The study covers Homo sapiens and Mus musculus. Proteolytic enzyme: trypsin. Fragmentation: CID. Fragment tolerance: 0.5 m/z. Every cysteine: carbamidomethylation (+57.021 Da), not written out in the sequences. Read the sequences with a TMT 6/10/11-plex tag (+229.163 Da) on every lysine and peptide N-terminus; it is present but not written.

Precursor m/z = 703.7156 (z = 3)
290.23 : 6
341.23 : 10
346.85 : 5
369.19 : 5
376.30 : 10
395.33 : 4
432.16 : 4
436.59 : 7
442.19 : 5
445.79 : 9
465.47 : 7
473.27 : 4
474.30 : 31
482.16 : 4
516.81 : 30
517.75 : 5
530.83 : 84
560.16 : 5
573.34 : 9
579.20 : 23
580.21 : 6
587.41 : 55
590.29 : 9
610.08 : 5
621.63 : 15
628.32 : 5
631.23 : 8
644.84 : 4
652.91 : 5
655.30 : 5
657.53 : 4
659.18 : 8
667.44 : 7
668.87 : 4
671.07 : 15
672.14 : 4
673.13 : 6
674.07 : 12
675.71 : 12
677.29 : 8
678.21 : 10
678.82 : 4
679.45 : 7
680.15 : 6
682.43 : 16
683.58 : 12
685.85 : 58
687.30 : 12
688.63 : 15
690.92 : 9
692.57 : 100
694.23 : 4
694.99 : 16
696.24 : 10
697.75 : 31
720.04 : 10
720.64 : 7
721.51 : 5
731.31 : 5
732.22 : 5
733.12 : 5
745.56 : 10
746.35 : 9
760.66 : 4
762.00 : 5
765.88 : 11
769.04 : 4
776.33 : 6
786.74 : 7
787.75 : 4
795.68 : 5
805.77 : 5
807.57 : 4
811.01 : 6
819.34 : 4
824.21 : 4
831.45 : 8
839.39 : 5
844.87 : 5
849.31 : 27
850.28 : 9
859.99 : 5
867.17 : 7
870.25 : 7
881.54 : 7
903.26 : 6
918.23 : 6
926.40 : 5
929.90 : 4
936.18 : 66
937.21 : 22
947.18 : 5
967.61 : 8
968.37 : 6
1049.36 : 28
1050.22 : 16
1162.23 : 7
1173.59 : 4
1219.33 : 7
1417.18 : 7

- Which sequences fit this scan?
  IVHLPTGIISECQQER (99%)

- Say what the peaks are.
  432.16 → y3
442.19 → b2
445.79 → b6++
474.30 → b7++
530.83 → b8++
560.16 → y4
579.20 → b3
580.21 → b3 isotope
587.41 → b9++
692.57 → b4
697.75 → parent-H2O+++
720.04 → y5
765.88 → y13++
839.39 → b13++
849.31 → y6
850.28 → y6 isotope
918.23 → y7-H2O
936.18 → y7
937.21 → y7 isotope
1049.36 → y8
1050.22 → y8 isotope
1173.59 → b9
1219.33 → y10

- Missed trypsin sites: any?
  No, none.